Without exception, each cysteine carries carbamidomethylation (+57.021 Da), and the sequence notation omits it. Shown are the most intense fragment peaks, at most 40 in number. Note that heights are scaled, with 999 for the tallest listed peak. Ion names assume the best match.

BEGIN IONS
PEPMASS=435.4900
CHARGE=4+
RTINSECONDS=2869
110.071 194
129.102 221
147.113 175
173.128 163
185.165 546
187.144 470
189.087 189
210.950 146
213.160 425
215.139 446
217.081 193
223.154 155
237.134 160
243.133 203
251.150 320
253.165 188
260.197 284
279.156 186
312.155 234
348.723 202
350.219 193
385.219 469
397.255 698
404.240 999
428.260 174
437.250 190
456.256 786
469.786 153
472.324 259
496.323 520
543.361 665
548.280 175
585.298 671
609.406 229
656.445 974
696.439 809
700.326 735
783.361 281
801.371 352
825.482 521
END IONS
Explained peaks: 147.113 -> y1, 260.197 -> y2, 397.255 -> y3, 496.323 -> y4, 609.406 -> y5, 696.439 -> y6, 348.723 -> y6^2, 825.482 -> y7, 469.786 -> y8^2, 385.219 -> b3, 456.256 -> b4, 585.298 -> b5, 700.326 -> b6, 801.371 -> b7, 129.102 -> y1-18, 404.240 -> y7-18^2, 253.165 -> b2-17, 783.361 -> b7-18, 428.260 -> a4, 185.165 -> internal-LV-28, 187.144 -> internal-TL-28, 189.087 -> internal-DT-28, 213.160 -> internal-LV, 215.139 -> internal-TL, 217.081 -> internal-DT, 223.154 -> internal-HI-28, 237.134 -> internal-VH, 243.133 -> internal-LQ[Deamidated], 251.150 -> internal-HI, 350.219 -> internal-LVH, 437.250 -> internal-SLVH, 110.071 -> immonium H
ID: LRDAEDTLQ[Deamidated]SLVHIK - 99%
Modifications: deamidation on Q9 | Share of listed intensity explained: 81% | Source protein: Tektin-3 (TEKT3, Q9BXF9)

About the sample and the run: Biological source: Homo sapiens. Protease for the digest: trypsin. Ion dissociation was performed by HCD.